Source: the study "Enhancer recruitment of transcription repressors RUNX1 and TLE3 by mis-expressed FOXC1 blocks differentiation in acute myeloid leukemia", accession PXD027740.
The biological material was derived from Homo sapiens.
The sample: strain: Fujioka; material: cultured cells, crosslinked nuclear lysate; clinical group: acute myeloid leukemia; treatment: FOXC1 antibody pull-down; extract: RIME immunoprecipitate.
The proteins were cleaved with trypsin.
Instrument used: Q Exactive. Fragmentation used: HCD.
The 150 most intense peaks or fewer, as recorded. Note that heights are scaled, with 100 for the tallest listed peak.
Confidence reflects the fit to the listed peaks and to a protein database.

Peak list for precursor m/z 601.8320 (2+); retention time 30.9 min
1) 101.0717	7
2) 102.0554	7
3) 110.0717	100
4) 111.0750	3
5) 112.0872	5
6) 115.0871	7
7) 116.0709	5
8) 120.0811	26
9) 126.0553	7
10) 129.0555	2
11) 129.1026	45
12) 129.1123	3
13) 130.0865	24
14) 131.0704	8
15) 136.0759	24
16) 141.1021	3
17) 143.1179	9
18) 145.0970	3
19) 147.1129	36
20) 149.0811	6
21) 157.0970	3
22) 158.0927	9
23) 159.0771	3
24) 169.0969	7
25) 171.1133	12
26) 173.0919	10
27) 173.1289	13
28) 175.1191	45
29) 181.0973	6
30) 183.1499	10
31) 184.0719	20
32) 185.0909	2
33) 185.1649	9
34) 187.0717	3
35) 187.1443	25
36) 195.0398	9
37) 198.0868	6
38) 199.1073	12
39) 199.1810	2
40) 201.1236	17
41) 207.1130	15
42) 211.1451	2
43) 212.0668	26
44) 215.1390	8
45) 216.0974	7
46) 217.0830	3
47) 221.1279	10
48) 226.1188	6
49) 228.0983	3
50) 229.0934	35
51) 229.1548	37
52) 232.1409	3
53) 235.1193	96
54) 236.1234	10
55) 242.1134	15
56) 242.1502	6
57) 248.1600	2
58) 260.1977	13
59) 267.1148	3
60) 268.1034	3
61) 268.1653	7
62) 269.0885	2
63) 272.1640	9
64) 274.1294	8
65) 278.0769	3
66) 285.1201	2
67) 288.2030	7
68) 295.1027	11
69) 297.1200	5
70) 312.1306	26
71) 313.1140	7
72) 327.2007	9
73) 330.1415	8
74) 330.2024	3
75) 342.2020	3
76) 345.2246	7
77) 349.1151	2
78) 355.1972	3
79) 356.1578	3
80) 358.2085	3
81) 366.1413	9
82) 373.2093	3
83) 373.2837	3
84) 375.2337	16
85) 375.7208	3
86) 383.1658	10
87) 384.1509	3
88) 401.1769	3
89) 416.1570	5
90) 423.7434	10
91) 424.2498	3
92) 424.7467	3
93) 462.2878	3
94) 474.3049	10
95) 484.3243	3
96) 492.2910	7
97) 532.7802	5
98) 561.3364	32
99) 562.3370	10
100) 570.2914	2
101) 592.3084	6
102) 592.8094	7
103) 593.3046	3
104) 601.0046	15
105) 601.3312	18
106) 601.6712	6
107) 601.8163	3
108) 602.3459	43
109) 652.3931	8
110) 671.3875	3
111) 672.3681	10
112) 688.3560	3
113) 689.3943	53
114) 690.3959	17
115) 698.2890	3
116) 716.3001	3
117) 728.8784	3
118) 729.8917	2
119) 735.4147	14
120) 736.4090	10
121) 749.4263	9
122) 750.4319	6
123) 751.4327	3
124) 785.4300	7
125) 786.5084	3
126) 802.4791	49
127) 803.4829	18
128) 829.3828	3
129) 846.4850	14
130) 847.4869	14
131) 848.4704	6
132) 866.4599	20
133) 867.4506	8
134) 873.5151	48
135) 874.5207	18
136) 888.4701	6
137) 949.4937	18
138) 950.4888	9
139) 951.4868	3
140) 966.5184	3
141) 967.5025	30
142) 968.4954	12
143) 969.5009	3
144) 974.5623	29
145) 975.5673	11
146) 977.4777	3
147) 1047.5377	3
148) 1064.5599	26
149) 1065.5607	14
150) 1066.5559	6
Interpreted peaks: [(175.12, "y1"), (288.20, "y2"), (375.23, "y3"), (474.30, "y4"), (561.34, "y5"), (689.39, "y6"), (802.48, "y7"), (873.52, "y8"), (974.56, "y9"), (229.09, "b2"), (330.14, "b3"), (401.18, "b4"), (158.09, "y1-NH3"), (358.21, "y3-NH3"), (272.16, "y5-H2O^2+"), (671.39, "y6-H2O"), (672.37, "y6-NH3"), (212.07, "b2-NH3"), (312.13, "b3-H2O"), (313.11, "b3-NH3"), (383.17, "b4-H2O"), (384.15, "b4-NH3"), (101.07, "Imm-Q"), (112.09, "Imm-R-NH3"), (129.11, "Imm-R"), (562.34, "y5 M+1"), (690.40, "y6 M+1"), (803.48, "y7 M+1"), (874.52, "y8 M+1"), (975.57, "y9 M+1")]
Assignment: NNTALQSVSLR
Confidence: 99%
PTMs: none; Formula: C49H87N17O18; Calculated monoisotopic mass: 1201.6415 Da; Error: +6.6 ppm; Matched intensity: 30%; Cleavages seen: 9 of 10; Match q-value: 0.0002; From protein: Rho guanine nucleotide exchange factor 2 (ARHGEF2, Q92974); Protein positions: 101-111